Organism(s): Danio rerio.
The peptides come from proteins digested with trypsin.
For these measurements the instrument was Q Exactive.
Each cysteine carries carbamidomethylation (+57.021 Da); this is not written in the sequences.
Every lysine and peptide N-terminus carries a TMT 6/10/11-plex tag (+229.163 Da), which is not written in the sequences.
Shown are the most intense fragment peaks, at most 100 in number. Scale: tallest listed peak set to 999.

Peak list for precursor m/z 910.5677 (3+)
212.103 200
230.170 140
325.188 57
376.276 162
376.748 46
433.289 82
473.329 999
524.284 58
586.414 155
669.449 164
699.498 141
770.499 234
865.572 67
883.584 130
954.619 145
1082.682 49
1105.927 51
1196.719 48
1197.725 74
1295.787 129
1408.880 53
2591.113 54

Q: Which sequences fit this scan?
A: LLGGVTIAQGGVLPNIQAVLLPK - 0.99

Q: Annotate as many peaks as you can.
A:
  473.329 y2
  770.499 b6
  212.103 internal PN
  669.449 b5
  376.276 y1
  586.414 y3
  954.619 b8
  699.498 y4
  230.170 whole tag
  883.584 b7
  1295.787 b12
  865.572 b7-H2O
  524.284 internal PNIQA
  325.188 internal LPN
  1408.880 b13
  1082.682 b9
  1196.719 b11

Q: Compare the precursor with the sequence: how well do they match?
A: Using the theoretical m/z of 910.5734, one obtains an error of -6.3 ppm.